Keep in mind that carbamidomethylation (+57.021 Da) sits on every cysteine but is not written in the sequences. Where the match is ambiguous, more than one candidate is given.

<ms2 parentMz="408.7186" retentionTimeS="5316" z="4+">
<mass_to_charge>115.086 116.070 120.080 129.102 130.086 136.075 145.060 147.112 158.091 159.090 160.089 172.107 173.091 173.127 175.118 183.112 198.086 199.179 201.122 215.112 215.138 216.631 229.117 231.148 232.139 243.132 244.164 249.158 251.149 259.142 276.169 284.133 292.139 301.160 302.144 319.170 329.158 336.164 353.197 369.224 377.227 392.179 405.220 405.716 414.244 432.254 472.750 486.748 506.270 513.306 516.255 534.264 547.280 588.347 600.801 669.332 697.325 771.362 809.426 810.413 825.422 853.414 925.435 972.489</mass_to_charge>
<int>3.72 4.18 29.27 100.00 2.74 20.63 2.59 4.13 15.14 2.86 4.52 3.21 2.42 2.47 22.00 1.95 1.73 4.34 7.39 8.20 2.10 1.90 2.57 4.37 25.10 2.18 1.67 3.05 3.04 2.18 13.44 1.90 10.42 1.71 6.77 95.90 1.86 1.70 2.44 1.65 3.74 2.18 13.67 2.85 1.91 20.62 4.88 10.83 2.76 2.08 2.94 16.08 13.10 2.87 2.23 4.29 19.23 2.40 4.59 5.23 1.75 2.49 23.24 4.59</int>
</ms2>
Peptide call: FKPGHLEYIDISGR
Conf.: very high
Modified residues: none; Elemental formula: C75H114N20O21; Precursor error: -0.9 ppm; Matched intensity: 65%; Precursor neutral mass: 1630.845 Da
Fragment assignments:
* 120.08 = Imm-F
* 136.08 = Imm-Y
* 145.06 = int(SG)
* 158.09 = y1-NH3
* 160.09 = y3^2
* 173.13 = int(IS-CO)
* 175.12 = y1
* 183.11 = int(IS-H2O)
* 201.12 = int(IS)
* 215.11 = y2-NH3
* 215.14 = int(LE-CO)
* 216.63 = y4^2
* 229.12 = int(ID)
* 232.14 = y2
* 243.13 = int(LE)
* 251.15 = int(HL)
* 259.14 = b2-NH3
* 276.17 = b2
* 292.14 = int(PGH)
* 301.16 = y3-H2O
* 302.14 = y3-NH3
* 319.17 = y3
* 392.18 = int(YID)
* 405.22 = b7^2
* 414.24 = y4-H2O
* 432.25 = y4
* 486.75 = b8^2
* 534.26 = int(PGHLE)
* 547.28 = y5
* 600.80 = b10^2
* 697.33 = int(PGHLEY)
* 809.43 = b7
* 972.49 = b8

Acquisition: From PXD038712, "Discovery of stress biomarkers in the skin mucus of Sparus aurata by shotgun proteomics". Species: Sparus aurata. Conditions of this sample: material: skin mucus; treatment: hypoxia. The protease here was trypsin. The data come from Q Exactive.